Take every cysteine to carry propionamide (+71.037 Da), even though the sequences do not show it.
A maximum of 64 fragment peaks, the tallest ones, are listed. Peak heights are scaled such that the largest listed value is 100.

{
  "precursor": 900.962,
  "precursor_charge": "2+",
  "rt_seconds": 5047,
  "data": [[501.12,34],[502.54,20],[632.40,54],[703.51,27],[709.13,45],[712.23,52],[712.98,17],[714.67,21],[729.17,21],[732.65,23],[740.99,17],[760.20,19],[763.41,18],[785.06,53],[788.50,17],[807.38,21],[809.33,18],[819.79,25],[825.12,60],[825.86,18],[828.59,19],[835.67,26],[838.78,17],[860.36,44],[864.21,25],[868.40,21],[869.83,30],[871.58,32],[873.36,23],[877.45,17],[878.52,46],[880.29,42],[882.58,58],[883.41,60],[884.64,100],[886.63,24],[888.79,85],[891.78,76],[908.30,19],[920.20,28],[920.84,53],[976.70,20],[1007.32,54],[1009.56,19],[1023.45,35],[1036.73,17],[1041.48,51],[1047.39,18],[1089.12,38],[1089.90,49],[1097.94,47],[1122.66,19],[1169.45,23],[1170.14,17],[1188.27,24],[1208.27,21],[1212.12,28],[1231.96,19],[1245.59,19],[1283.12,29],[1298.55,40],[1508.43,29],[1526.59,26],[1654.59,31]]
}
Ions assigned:
632.40: y5
712.23: b7
760.20: y7
807.38: b8-H2O
825.12: b8
891.78: precursor-H2O++
1023.45: b10-H2O
1041.48: b10
1089.12: y10
1169.45: b12
1188.27: y11
1245.59: y12
1526.59: b15
1654.59: b16
Possible identities:
- VVEEVGVLSEGANGWQK [confident, 99%]
Explained intensity: 25%
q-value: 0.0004
Organism: Eubacterium maltosivorans
Stretches of unproven order: V1-V5, S9-E10, G11-A12, N13-W15

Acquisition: The sample comes from Eubacterium maltosivorans. Sample conditions: material: cells; time: late exponential phase. Digestion was done with trypsin. Instrument = LTQ Orbitrap; fragmentation = CID. Fragments were measured at unit resolution, so match them within 0.5 m/z.